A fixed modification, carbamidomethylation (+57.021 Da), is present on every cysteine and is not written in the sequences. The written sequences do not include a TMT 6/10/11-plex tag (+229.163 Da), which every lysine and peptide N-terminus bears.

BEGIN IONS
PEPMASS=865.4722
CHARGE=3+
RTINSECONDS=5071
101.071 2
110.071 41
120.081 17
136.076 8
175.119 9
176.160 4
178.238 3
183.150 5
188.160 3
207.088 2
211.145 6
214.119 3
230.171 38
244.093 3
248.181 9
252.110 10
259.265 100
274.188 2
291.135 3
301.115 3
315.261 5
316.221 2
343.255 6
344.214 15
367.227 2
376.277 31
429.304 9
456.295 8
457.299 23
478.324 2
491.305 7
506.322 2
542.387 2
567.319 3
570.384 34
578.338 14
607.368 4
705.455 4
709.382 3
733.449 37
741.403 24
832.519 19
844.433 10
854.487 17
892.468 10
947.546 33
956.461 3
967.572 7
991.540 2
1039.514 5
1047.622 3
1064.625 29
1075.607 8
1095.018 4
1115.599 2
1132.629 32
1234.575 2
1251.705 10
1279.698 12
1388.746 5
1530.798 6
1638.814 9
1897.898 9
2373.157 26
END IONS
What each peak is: 376.277 [y1]; 491.305 [y2]; 578.338 [y3]; 741.403 [y4]; 854.487 [y5]; 967.572 [y6]; 1064.625 [y7]; 344.214 [b1]; 457.299 [b2]; 570.384 [b3]; 733.449 [b4]; 832.519 [b5]; 947.546 [b6]; 1075.607 [b7]; 1132.629 [b8]; 1279.698 [b9]; 1530.798 [b11]; 1115.599 [b8-NH3]; 316.221 [a1]; 429.304 [a2]; 542.387 [a3]; 705.455 [a4]; 1251.705 [a9]; 183.150 [int(PL-CO)]; 211.145 [int(PL)]; 244.093 [int(DQ)]; 252.110 [int(HN)]; 301.115 [int(DQG)]; 101.071 [immonium Q]; 110.071 [immonium H]; 120.081 [immonium F]; 136.076 [immonium Y]; 230.171 [cleaved tag]
Top hit: NILYVDQGFHNPLLYSDK
Confidence: 99%
Mods: only the fixed ones | Calculated monoisotopic mass: 2593.3946 Da | Share of listed intensity explained: 66% | Cleavages seen: 16 of 17 | Protein's organism: Bacillus subtilis | Precursor neutral mass: 2593.395 Da

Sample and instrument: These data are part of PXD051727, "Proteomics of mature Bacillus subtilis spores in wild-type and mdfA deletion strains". The sample was sourced from Bacillus subtilis PY79. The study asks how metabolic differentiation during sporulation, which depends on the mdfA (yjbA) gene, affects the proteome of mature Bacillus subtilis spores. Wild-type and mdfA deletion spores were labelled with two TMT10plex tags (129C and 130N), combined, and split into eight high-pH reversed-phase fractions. Conditions of this sample: strain: PY79; material: mature spores; extract: high pH reversed-phase peptide fraction; fraction: 5. Digestion: trypsin. What were the spectra measured on? Orbitrap Fusion.